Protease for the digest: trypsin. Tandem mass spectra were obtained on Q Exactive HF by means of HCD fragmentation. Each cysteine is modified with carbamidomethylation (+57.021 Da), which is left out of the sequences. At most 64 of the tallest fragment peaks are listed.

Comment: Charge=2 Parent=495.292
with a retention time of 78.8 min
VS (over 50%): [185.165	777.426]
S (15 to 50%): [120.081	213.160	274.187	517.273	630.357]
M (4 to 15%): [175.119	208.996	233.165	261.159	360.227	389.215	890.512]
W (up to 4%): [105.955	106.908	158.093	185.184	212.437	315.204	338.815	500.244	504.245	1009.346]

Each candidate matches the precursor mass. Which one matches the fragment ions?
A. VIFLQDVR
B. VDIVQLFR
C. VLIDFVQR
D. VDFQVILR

Answer: A

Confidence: 99%
Assignments:
- 777.426: y6
- 185.165: a2
- 274.187: y2
- 213.160: b2
- 630.357: y5
- 517.273: y4
- 120.081: F immonium
- 233.165: internal-IF-CO
- 389.215: y3
- 175.119: y1
- 890.512: y7
- 360.227: b3
- 261.159: internal-IF
- 500.244: y4-NH3
- 158.093: y1-NH3
- 504.245: internal-FLQD